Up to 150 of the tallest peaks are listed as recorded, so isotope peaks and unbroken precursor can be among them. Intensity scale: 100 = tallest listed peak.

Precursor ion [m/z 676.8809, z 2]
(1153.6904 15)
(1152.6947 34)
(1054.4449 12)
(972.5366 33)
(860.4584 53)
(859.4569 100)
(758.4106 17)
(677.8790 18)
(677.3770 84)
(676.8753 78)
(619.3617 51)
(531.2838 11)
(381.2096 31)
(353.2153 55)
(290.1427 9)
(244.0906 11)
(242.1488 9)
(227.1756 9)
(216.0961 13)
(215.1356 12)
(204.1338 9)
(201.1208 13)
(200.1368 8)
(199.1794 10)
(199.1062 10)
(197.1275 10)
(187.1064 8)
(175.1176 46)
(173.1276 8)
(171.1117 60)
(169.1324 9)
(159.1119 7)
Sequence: (-17.03)-QGVIITNILQDR
Match confidence: 0.99
Modifications: cyclisation to pyroglutamate on the N-terminus
Matched intensity: 72%
Backbone bonds with an ion: 6 of 11
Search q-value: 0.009
Residues the ladder does not order: Q1-I4, N7-I8, L9-Q10
Labelled peaks: 175.12 y1 | 197.13 internal IT-H2O | 199.18 internal II-CO | 215.14 internal IT | 216.10 internal TN | 227.18 internal II | 242.15 internal LQ | 244.09 internal QD | 290.14 y2 | 353.22 a4 | 381.21 b4 | 531.28 y4 | 676.88 precursor^2 | 677.38 precursor^2 13C | 677.88 precursor^2 13C2 | 758.41 y6 | 859.46 y7 | 860.46 y7 13C | 972.54 y8

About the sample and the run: The protease here was trypsin. Measured on Q Exactive.